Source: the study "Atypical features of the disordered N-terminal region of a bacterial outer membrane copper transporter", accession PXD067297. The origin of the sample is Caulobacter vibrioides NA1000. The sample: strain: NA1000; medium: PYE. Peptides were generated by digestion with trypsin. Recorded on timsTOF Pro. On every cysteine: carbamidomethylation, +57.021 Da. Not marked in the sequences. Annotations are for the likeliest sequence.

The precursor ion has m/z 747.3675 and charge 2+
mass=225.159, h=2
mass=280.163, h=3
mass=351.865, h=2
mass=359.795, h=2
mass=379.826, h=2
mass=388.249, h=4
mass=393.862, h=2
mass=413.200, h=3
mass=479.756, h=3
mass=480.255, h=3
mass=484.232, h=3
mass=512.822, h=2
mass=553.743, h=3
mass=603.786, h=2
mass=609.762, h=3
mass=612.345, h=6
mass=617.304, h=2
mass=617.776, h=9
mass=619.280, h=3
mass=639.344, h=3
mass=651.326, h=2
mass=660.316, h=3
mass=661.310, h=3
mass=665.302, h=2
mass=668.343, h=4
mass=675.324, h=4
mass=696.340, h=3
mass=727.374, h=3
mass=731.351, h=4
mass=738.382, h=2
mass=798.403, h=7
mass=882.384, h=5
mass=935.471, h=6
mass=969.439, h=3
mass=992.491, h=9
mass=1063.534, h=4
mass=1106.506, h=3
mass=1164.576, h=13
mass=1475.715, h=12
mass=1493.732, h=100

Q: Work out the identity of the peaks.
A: {"y3 +QLK": 388.249, "y5 +SH": 612.345, "y6 +D": 727.374, "y7 +A": 798.403, "y8 +H": 935.471, "y9 +G": 992.491, "y10 +A": 1063.534, "y11 +T": 1164.576, "y12^2+ +I": 639.344, "b7": 696.340, "b9 +AD": 882.384, "b10 +S": 969.439, "b11 +H": 1106.506, "b11^2+": 553.743, "b12^2+ +Q": 617.776, "b4-18": 413.200, "b5-18": 484.232, "b13-18^2+": 665.302, "prec": 1493.732}

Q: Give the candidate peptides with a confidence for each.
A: DTITAGHADSHQLK
Confidence: 0.99

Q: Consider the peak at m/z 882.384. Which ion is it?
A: Ion b9 is the peak at m/z 882.384: the first 9 residues (DTITAGHAD), charge 1+.